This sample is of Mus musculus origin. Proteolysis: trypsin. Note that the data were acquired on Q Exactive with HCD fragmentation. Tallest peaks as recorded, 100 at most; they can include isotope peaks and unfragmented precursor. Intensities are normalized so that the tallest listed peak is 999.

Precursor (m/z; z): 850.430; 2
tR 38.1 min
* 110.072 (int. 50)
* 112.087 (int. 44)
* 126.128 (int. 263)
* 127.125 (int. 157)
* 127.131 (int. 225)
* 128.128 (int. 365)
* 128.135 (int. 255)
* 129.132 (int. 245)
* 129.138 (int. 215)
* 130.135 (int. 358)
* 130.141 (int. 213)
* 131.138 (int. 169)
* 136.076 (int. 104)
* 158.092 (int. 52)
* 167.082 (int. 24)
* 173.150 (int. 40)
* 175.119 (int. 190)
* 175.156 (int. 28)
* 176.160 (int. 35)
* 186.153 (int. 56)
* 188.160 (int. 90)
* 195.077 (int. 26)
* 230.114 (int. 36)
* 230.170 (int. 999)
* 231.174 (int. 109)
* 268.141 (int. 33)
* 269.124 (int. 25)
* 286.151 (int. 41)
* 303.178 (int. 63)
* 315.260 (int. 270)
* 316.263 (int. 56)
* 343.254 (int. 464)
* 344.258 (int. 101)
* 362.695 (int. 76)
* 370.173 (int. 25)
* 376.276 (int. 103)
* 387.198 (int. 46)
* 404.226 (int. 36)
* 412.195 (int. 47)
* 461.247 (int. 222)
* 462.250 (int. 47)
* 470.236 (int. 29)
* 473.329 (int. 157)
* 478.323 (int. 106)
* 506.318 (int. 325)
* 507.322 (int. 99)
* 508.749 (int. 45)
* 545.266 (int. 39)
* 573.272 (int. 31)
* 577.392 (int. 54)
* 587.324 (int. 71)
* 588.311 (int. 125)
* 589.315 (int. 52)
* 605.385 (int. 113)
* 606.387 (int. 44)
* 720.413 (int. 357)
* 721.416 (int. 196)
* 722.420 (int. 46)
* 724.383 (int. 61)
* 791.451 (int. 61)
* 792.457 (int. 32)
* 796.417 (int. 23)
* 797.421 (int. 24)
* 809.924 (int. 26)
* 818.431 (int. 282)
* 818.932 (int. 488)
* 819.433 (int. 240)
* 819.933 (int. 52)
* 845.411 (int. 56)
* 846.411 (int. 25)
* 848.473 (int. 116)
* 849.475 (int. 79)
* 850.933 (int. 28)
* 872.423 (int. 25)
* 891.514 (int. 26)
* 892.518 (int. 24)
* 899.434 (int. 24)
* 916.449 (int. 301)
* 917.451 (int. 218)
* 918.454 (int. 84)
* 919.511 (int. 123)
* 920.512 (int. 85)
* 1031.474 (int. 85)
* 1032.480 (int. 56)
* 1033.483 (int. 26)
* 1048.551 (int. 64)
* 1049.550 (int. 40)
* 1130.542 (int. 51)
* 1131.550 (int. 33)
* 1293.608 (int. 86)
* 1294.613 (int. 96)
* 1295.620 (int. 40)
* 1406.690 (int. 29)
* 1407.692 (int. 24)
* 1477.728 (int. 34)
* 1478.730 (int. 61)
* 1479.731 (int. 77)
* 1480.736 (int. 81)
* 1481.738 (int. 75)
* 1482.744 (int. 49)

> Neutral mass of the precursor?
The calculation (m/z − 1.00728) × 2 returns 1698.845 Da.

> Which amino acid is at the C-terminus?
Arginine, i.e. R.

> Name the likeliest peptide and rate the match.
{"(+229.16)-LYVDAGAETM(+15.99)TQR": "almost certain, 99%"}

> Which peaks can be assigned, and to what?
112.087 immonium R-NH3, 126.128 tag reporter, 127.125 tag reporter, 127.131 tag reporter, 128.128 tag reporter, 128.135 tag reporter, 129.132 tag reporter, 129.138 tag reporter, 130.135 tag reporter, 130.141 tag reporter, 131.138 tag reporter, 136.076 immonium Y, 158.092 y1-NH3, 175.119 y1, 230.170 whole tag, 231.174 whole tag isotope, 286.151 y2-NH3, 303.178 y2, 315.260 a1, 316.263 a1 isotope, 343.254 b1, 344.258 b1 isotope, 387.198 y3-NH3, 404.226 y3, 478.323 a2, 506.318 b2, 507.322 b2 isotope, 577.392 a3, 588.311 y5-CH4SO, 589.315 y5-CH4SO isotope, 605.385 b3, 606.387 b3 isotope, 720.413 b4, 721.416 b4 isotope, 722.420 b4 2nd isotope, 791.451 b5, 792.457 b5 isotope, 818.431 p-CH4SO²⁺, 818.932 p-CH4SO²⁺ isotope, 819.433 p-CH4SO²⁺ 2nd isotope, 819.933 p-CH4SO²⁺ 3rd isotope, 845.411 y8-CH4SO, 846.411 y8-CH4SO isotope, 848.473 b6, 849.475 b6 isotope, 891.514 a7, 892.518 a7 isotope, 916.449 y9-CH4SO, 917.451 y9-CH4SO isotope, 918.454 y9-CH4SO 2nd isotope, 919.511 b7, 920.512 b7 isotope, 1031.474 y10-CH4SO, 1032.480 y10-CH4SO isotope, 1033.483 y10-CH4SO 2nd isotope, 1048.551 b8, 1049.550 b8 isotope, 1130.542 y11-CH4SO, 1131.550 y11-CH4SO isotope, 1293.608 y12-CH4SO, 1294.613 y12-CH4SO isotope, 1295.620 y12-CH4SO 2nd isotope

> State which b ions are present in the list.
b1, b2, b3, b4, b5, b6, b7 and b8.

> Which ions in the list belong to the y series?
y1, y2 and y3.